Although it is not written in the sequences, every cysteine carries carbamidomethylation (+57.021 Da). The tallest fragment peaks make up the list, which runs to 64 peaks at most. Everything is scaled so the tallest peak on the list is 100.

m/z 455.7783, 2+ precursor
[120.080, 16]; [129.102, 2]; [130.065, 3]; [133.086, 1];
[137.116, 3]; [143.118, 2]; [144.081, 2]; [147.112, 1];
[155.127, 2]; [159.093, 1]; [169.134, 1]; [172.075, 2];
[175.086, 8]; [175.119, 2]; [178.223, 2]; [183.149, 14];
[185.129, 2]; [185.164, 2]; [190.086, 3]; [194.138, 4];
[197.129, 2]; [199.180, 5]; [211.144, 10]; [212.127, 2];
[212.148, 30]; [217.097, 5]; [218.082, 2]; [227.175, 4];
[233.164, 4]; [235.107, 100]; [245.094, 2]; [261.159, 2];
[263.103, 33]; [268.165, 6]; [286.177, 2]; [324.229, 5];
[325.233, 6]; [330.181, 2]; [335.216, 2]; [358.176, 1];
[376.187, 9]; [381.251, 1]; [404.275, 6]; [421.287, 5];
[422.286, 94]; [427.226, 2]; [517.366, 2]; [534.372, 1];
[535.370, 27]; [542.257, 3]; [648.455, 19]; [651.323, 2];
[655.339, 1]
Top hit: DFLIPIGK(+8)
ID confidence: confident
Modifications: a heavy SILAC label on K8 | Mass error: +0.6 ppm | Source protein: Pyruvate dehydrogenase E1 component subunit beta, mitochondrial (PDHB, P11177) | Protein positions: 220-227 | Species: Homo sapiens | Precursor neutral mass: 909.542 Da | Residues the ladder does not order: D1-F2
Identified fragments: 120.080 imm F; 137.116 y1-H2O; 155.127 y1; 183.149 int IP-CO; 194.138 y2-H2O; 199.180 int LI-CO; 211.144 int IP; 212.148 y2; 227.175 int LI; 233.164 int FL-CO; 235.107 a2; 245.094 b2-H2O; 261.159 int FL; 263.103 b2; 268.165 int PIG; 324.229 int LIP; 325.233 y3; 358.176 b3-H2O; 376.187 b3; 381.251 int IPIG; 404.275 y4-H2O; 422.286 y4; 535.370 y5; 648.455 y6

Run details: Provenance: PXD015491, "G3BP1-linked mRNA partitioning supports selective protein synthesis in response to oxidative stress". The sample comes from Homo sapiens. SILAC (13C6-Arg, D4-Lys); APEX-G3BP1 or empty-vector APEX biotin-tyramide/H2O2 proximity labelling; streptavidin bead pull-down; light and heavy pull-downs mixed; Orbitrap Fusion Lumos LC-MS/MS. Experimental condition: strain: PC-3; material: cells; extract: streptavidin pull-down of APEX-biotinylated proteins; silac mix: light empty-vector APEX control and heavy APEX-G3BP1. The proteins were cleaved with trypsin. Precursors were fragmented using HCD; instrument: Orbitrap Fusion Lumos.